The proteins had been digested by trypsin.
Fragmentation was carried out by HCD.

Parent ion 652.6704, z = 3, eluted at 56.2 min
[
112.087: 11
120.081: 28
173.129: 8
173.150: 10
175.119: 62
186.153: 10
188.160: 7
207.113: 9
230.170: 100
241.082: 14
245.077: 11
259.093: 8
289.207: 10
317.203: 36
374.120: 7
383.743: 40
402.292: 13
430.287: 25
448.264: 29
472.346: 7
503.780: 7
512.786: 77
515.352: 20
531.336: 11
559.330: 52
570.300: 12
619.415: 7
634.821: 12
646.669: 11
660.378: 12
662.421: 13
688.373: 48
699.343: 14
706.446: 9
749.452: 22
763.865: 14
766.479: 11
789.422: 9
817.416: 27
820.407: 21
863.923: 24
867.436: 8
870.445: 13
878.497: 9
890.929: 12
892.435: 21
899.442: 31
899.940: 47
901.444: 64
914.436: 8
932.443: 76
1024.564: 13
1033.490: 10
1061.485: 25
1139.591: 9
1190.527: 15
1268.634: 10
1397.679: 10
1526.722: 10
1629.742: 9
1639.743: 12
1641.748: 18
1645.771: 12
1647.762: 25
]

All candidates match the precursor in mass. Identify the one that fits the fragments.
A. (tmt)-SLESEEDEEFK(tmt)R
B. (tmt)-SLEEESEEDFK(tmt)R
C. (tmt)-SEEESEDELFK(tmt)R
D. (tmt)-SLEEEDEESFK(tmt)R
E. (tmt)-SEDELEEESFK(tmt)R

(tmt)-SLEEEDEESFK(tmt)R, candidate D.

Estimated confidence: high
Fragment annotation: imm R-NH3 at 112.087 | imm F at 120.081 | y1 at 175.119 | whole tag at 230.170 | internal EE-H2O at 241.082 | internal ED at 245.077 | internal EE at 259.093 | a1 at 289.207 | b1 at 317.203 | internal EED at 374.120 | y4²⁺ at 383.743 | a2 at 402.292 | b2 at 430.287 | y5²⁺ at 448.264 | y6-H2O²⁺ at 503.780 | y6²⁺ at 512.786 | y2-NH3 at 515.352 | a3 at 531.336 | b3 at 559.330 | y7²⁺ at 570.300 | y8²⁺ at 634.821 | parent-H2O³⁺ at 646.669 | a4 at 660.378 | y3-NH3 at 662.421 | b4 at 688.373 | y9²⁺ at 699.343 | y4-NH3 at 749.452 | y10²⁺ at 763.865 | y4 at 766.479 | a5 at 789.422 | b5 at 817.416 | y11²⁺ at 820.407 | y5-NH3 at 878.497 | b6-H2O at 914.436 | b6 at 932.443 | y6 at 1024.564 | a7 at 1033.490 | b7 at 1061.485 | y7 at 1139.591 | b8 at 1190.527 | y8 at 1268.634 | y9 at 1397.679 | y10 at 1526.722